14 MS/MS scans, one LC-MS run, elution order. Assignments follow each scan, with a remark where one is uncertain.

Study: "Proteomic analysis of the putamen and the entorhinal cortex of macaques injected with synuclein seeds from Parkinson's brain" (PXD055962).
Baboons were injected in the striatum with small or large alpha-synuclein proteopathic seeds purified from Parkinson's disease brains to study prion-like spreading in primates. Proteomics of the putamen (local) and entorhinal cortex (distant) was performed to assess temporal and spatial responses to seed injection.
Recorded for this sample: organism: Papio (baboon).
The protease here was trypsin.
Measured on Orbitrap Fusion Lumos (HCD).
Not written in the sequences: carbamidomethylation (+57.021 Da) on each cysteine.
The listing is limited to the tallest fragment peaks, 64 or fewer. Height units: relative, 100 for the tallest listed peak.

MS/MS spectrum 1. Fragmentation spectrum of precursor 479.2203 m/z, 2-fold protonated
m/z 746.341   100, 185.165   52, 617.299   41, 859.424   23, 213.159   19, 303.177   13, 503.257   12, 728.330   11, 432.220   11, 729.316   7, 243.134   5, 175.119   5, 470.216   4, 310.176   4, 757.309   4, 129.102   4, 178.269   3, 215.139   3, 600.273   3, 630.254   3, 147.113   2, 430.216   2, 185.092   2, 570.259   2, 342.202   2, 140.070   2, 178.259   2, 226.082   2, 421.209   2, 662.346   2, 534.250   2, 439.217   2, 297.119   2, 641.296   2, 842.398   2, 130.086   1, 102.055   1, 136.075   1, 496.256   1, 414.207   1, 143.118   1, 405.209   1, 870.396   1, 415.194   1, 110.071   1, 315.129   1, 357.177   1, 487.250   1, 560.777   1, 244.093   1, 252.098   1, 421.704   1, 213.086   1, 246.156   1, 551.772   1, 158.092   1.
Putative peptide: QTSAMEYK
Estimated probability: 0.90
Modified residues: none | Neutral mass: 956.426 Da
Peak assignments: imm(E) at 102.055, y1-H2O at 129.102, y1-NH3 at 130.086, imm(Y) at 136.075, y1 at 147.113, b2-NH3 at 213.086, y2 at 310.176, y7 2+ at 415.194, y3-H2O at 421.209, y3 at 439.217, p-H2O 2+ at 470.216, y4 at 570.259, b6-H2O at 630.254, y5 at 641.296, y6 at 728.330
Probably co-isolated: VLENAEGAR (2+, m/z 479.75): y1 at 175.119, b2 at 213.159, y2 at 246.156, y3 at 303.177, b3 at 342.202, y4 at 432.220, y5 at 503.257, y6 at 617.299, y7 at 746.341, y8 at 859.424

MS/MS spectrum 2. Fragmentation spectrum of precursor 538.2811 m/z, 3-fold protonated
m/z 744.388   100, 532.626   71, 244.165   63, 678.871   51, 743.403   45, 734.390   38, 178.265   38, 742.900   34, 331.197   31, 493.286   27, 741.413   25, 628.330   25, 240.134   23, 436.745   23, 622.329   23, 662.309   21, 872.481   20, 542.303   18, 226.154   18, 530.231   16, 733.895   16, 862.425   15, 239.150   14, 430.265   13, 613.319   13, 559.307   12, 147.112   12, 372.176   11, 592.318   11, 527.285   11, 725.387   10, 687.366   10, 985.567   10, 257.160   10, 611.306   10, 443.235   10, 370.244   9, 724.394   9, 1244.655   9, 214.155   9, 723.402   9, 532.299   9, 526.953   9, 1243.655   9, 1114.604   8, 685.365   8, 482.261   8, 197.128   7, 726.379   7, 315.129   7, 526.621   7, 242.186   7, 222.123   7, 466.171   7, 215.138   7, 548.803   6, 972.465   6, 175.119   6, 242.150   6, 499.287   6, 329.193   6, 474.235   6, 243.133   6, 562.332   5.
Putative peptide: KGKDVEEDAVVNPGR
Estimated probability: 0.90
Modified residues: none | Neutral mass: 1611.821 Da
Peak assignments: y1 at 175.119, y4 2+ at 222.123, y3 at 329.193, y4 at 443.235, y5 at 542.303, b9 at 972.465
Probably co-isolated: KQIEELKGQEVSPK (3+, m/z 538.30): y1 at 147.112, y2 at 244.165, b2 at 257.160, y3 at 331.197, b3 at 370.244, y4 at 430.265, b4 at 499.287, y5 at 559.307, b5 at 628.330, y6 at 687.366, b6 at 741.413, y7 at 744.388, y8 at 872.481, y9 at 985.567, y10 at 1114.604, y11 at 1243.655

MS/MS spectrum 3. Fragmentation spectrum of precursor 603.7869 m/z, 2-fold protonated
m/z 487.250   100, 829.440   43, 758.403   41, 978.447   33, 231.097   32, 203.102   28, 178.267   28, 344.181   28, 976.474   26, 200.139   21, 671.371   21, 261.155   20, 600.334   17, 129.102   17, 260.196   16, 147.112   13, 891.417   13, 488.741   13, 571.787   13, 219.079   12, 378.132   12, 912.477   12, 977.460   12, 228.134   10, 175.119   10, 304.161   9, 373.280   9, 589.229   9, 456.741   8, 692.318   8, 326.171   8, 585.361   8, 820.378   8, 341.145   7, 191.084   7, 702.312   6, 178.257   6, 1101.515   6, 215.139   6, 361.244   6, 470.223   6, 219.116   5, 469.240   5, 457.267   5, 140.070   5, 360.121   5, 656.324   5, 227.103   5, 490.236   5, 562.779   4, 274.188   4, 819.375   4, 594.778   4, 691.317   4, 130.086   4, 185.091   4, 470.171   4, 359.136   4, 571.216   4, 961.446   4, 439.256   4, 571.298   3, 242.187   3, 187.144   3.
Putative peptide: TEM(ox)ASALPENK
Estimated probability: 0.99
Modified residues: oxidation on M3 | Neutral mass: 1205.559 Da
Peak assignments: y1-H2O at 129.102, y1-NH3 at 130.086, y1 at 147.112, internal M(ox)A-CO at 191.084, a2 at 203.102, internal M(ox)A at 219.079, internal PE at 227.103, b2 at 231.097, y2 at 261.155, internal PEN at 341.145, b3-H2O at 360.121, b3 at 378.132, y9-CH4SO 2+ at 456.741, y4-H2O at 469.240, y4-NH3 at 470.223, y4 at 487.250, y9 2+ at 488.741, p-CH4SO 2+ at 571.787, b6-H2O at 589.229, p-H2O 2+ at 594.778, y5 at 600.334, b7-CH4SO at 656.324, y6 at 671.371, b7-H2O at 702.312, y7 at 758.403, y8 at 829.440, y9-CH4SO at 912.477, y9 at 976.474

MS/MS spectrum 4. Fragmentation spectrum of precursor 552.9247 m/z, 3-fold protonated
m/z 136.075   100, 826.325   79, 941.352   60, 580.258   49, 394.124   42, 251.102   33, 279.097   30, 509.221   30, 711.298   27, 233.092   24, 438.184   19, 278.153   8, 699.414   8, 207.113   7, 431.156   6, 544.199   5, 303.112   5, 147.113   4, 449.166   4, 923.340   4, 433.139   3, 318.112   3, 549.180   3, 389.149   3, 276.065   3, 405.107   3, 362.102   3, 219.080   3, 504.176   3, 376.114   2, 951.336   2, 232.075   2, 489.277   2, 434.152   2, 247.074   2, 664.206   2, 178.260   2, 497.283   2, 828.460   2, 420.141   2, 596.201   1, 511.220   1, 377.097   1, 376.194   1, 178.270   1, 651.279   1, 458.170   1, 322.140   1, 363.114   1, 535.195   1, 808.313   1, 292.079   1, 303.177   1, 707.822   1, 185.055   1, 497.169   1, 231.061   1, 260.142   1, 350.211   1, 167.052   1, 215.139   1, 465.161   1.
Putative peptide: EILSDDKHDWDQR
Estimated probability: 0.90
Modified residues: none | Neutral mass: 1655.752 Da
Peak assignments: a2 at 215.139, y2 at 303.177, y10 2+ at 651.279, y11 2+ at 707.822
Probably co-isolated: YDDMAACMK (2+, m/z 552.71): y1 at 147.113, y2 at 278.153, b2 at 279.097, b3 at 394.124, y3 at 438.184, y4 at 509.221, y5 at 580.258, b5 at 596.201, y6 at 711.298, y7 at 826.325, y8 at 941.352

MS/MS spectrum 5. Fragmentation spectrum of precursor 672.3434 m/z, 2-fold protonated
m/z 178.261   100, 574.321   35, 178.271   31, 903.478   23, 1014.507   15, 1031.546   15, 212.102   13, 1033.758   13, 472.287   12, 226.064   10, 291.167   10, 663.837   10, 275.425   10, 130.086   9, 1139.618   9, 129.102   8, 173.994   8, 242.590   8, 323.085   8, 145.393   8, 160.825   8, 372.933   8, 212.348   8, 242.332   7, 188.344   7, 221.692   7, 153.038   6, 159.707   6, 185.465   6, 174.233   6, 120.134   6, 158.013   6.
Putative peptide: NPTQSLEPSVGSK
Estimated probability: 0.90
Modified residues: none | Neutral mass: 1342.672 Da
Peak assignments: y1-H2O at 129.102, y1-NH3 at 130.086, b2 at 212.102, y3 at 291.167, y6 at 574.321, p-NH3 2+ at 663.837, y9 at 903.478, y10-NH3 at 1014.507, y10 at 1031.546

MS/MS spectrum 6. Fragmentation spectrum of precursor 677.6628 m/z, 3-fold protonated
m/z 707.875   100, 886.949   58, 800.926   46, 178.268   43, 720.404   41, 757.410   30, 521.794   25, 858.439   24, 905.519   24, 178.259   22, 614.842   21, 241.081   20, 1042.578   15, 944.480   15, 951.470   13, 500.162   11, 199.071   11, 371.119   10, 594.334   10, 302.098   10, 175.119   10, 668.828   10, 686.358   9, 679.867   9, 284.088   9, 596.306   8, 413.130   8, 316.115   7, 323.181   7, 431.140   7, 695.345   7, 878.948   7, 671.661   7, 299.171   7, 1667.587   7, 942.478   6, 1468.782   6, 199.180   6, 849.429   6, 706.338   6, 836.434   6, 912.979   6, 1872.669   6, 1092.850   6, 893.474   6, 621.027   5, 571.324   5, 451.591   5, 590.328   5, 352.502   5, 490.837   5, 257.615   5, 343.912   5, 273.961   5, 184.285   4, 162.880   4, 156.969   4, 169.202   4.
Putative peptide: (ac)-SEGDSVGESVHGKPSVVYR
Estimated probability: 0.99
Modified residues: acetylation on the N-terminus | Neutral mass: 2029.967 Da
Peak assignments: y1 at 175.119, b2-H2O at 241.081, internal EGD-H2O at 284.088, internal EGD at 302.098, b3 at 316.115, internal HGK at 323.181, b4-H2O at 413.130, b4 at 431.140, b5-H2O at 500.162, y9 2+ at 521.794, y10 2+ at 571.324, y11 2+ at 614.842, p-H2O 3+ at 671.661, y13 2+ at 707.875, y6 at 720.404, y14 2+ at 757.410, y15 2+ at 800.926, y16-H2O 2+ at 849.429, y16 2+ at 858.439, y17 2+ at 886.949, y8 at 905.519, y18 2+ at 951.470, y9 at 1042.578

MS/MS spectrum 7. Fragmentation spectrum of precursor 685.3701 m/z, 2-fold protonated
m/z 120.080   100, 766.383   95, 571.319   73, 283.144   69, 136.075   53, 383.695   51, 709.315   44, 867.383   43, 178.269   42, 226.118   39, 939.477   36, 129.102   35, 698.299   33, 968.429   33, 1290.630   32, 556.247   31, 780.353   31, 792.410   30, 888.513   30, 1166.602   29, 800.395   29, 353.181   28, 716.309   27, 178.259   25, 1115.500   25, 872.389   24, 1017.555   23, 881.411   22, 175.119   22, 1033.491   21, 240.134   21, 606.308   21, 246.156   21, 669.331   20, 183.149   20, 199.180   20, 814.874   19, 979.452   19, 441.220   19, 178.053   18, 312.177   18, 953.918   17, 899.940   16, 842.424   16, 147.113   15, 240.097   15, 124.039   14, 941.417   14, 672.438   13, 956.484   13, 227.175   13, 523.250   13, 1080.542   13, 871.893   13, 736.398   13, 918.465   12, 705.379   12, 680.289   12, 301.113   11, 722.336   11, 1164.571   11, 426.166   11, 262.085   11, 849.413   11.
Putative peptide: (pyro)-QQIESEVANLKK
Estimated probability: 0.90
Modified residues: cyclisation to pyroglutamate on the N-terminus | Neutral mass: 1368.726 Da
Peak assignments: y1-H2O at 129.102, y1 at 147.113, b2 at 240.097, b3 at 353.181, y6 at 672.438, b6-H2O at 680.289, b6 at 698.299, y8 at 888.513, y9 at 1017.555
Probably co-isolated: GSLDYRPLTTADPIDEHR (3+, m/z 686.01): y1 at 175.119, y2 at 312.177, y3 at 441.220, y4 at 556.247, y5 at 669.331, y6 at 766.383, y7 at 881.411, b12 at 1290.630

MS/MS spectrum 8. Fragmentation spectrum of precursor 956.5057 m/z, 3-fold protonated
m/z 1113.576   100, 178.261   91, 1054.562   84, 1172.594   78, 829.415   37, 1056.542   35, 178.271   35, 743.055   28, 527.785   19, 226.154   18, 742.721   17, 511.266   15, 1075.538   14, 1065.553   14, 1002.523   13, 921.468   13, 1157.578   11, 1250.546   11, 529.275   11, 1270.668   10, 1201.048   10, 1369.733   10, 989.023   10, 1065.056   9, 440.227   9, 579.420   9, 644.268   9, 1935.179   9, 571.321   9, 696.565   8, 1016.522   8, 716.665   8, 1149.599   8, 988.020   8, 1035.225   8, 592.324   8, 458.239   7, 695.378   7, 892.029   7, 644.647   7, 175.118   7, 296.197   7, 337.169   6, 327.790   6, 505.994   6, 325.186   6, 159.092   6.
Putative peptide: LSLWAAPPGPPLSGGLSPDPKPGGAPTSSR
Estimated probability: 0.90
Modified residues: none | Neutral mass: 2866.495 Da
Peak assignments: imm(W) at 159.092, y1 at 175.118, b3-H2O at 296.197, internal SLWA at 458.239, y11 2+ at 527.785, y5-H2O at 529.275, b5 at 571.321, y9 at 829.415, y21 2+ at 988.020, y22 2+ at 1016.522, y11 at 1054.562, y23-NH3 2+ at 1056.542, y23 2+ at 1065.056, y23 2+ isotope at 1065.553, y24 2+ at 1113.576

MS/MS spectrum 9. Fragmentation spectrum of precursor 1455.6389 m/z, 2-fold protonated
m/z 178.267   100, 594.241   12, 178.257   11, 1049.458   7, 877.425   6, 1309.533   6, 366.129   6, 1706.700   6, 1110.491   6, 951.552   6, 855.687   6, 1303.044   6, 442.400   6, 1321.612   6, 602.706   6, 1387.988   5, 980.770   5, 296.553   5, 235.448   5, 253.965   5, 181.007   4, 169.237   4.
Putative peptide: YSDVEVPASVTGYSFGSDGDSGTCSPLR
Estimated probability: 0.60
Neutral mass: 2909.263 Da
Peak assignments: b3 at 366.129, b5 at 594.241, y8 at 877.425, y10 at 1049.458, y26-H2O 2+ at 1321.612

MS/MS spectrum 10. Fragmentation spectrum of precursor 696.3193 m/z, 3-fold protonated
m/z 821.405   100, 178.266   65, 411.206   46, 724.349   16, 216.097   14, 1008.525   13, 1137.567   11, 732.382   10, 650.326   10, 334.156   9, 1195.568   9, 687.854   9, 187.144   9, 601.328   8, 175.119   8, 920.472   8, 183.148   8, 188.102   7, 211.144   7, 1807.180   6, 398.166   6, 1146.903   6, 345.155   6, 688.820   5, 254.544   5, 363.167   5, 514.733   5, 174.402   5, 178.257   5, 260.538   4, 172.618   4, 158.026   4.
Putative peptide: NTFWEVDGSMVPPEWHR
Estimated probability: 0.90
Modified residues: none | Neutral mass: 2085.936 Da
Peak assignments: y1 at 175.119, a2 at 188.102, b2 at 216.097, internal FW at 334.156, b3-H2O at 345.155, b3 at 363.167, y6 2+ at 411.206, y5 at 724.349, y6 at 821.405, y7 at 920.472, y10 at 1195.568

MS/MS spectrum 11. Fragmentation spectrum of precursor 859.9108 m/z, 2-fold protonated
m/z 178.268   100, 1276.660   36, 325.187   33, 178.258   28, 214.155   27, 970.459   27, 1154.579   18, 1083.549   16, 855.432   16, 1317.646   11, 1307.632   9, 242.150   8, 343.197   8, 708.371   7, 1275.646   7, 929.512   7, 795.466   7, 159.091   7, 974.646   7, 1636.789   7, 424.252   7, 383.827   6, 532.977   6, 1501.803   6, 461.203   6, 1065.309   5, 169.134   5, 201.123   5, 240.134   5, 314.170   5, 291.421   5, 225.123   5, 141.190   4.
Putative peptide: GGWTYAIDFPATYTR
Estimated probability: 0.90
Modified residues: none | Neutral mass: 1717.807 Da
Peak assignments: imm(W) at 159.091, y6 at 708.371, y7 at 855.432, y8 at 970.459, y9 at 1083.549, y10 at 1154.579, y11 at 1317.646

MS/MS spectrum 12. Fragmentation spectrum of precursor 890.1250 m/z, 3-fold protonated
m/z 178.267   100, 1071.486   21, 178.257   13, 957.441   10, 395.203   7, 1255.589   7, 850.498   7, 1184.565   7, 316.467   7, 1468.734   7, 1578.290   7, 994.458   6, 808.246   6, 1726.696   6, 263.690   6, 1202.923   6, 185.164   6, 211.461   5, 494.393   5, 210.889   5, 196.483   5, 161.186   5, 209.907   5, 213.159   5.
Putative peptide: VILQPIEGIVGSDYINANYVDGYR
Estimated probability: 0.90
Modified residues: none | Neutral mass: 2667.353 Da
Peak assignments: a2 at 185.164, b2 at 213.159, y3 at 395.203, b8 at 850.498, y8 at 957.441, y18-NH3 2+ at 994.458, y9 at 1071.486, y10 at 1184.565

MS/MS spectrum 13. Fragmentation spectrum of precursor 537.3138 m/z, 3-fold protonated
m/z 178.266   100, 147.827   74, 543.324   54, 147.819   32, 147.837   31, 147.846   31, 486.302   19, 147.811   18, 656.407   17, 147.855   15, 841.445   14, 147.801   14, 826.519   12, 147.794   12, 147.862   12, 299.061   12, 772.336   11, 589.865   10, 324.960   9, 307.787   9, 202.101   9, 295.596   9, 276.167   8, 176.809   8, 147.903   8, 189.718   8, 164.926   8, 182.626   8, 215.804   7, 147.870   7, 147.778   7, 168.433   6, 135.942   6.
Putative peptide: SDGGAVLALGLLGPITR
Estimated probability: 0.90
Modified residues: none | Neutral mass: 1608.920 Da
Peak assignments: y2 at 276.167, y4 at 486.302, y5 at 543.324, y6 at 656.407, y8 at 826.519, b10 at 841.445

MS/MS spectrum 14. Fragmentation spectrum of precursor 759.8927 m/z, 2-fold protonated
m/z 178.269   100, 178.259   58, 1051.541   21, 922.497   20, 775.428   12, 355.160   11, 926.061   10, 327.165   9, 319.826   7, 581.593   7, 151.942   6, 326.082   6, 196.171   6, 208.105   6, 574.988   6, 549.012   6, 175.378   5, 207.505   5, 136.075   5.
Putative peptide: (pyro)-QGSVIEFSTILEGR
Estimated probability: 0.90
Modified residues: cyclisation to pyroglutamate on the N-terminus | Neutral mass: 1517.771 Da
Peak assignments: a4 at 327.165, b4 at 355.160, y7 at 775.428, y8 at 922.497, y9 at 1051.541